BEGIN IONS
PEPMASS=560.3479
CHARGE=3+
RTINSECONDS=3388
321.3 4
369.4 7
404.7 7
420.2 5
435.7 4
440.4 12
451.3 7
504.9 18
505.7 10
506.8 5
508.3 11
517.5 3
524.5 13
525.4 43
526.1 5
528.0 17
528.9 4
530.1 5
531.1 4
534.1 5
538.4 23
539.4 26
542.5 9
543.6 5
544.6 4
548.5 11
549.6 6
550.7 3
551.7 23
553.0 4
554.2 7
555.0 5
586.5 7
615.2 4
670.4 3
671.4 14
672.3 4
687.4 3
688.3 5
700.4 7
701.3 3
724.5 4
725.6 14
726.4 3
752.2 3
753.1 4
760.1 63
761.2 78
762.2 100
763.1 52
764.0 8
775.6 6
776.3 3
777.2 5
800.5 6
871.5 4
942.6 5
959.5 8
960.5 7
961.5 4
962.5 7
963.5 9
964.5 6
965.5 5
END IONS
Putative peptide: (+304.21)-K(+304.21)AAEYGK(+304.21), probability 0.90
Modified residues: a TMTpro tag on the N-terminus, a TMTpro tag on K1 and a TMTpro tag on K7
Theoretical neutral mass: 1678.0235 Da
Intensity explained: 11%
Backbone bonds with an ion: 6 of 6
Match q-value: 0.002
Protein match: Exosome complex component 10 (EXOSC10, Q01780)
Residues whose order the peaks leave open: none
Ion assignments: 451.3 y1+; 508.3 y2+; 671.4 y3+; 800.5 y4+; 871.5 y5+; 942.6 y6+; 440.4 b3++; 504.9 b4++; 672.3 y3+ 13C

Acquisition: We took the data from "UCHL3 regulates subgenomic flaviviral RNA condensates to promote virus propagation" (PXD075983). The sample analysed here came from Homo sapiens. Conditions of this sample: strain: HEK293; material: streptavidin pulldown of cell lysate; extract: biotinylated proteins (BASU proximity labelling, streptavidin enrichment); mixed conditions: ZIKV sfRNA-BoxB or control RNA motif, Zika virus or mock infection. The peptides come from proteins digested with trypsin. Mass spectrometer: Q Exactive HF. Fragmentation method: CID. Fragments were measured at unit resolution, so match them within 0.5 m/z.